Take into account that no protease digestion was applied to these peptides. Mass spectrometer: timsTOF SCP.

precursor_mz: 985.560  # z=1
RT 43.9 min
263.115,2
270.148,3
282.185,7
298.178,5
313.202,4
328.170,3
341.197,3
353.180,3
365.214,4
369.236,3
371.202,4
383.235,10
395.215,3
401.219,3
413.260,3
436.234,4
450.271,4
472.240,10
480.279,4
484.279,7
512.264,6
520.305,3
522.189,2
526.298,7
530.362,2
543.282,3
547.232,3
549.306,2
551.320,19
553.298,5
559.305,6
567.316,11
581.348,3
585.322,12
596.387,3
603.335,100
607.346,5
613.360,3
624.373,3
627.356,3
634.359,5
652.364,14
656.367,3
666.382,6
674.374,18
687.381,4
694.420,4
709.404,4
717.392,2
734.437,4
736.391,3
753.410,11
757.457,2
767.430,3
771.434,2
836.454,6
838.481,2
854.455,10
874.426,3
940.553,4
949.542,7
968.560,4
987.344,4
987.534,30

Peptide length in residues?
It contains 10 residues.

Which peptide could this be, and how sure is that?
- TPLAPATTTL: 0.99

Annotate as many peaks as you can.
int(PAT) (270.148) | int(PLA) (282.185) | b4 (383.235) | int(PLAPA) (450.271) | int(PATTT) (472.240) | b5 (480.279) | b6 (551.320) | y6-H2O (585.322) | y6 (603.335) | a7 (624.373) | b7-H2O (634.359) | b7 (652.364) | y7-H2O (656.367) | y7 (674.374) | b8 (753.410) | b9-H2O (836.454) | b9 (854.455)

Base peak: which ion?
m/z 603.335 = y6; the last 6 residues (PATTTL), charge 1+.

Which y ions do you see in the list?
y6 and y7.

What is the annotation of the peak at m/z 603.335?
The signal at m/z 603.335 corresponds to y6, namely the last 6 residues (PATTTL), charge 1+.

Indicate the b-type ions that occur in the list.
b4, b5, b6, b7, b8 and b9.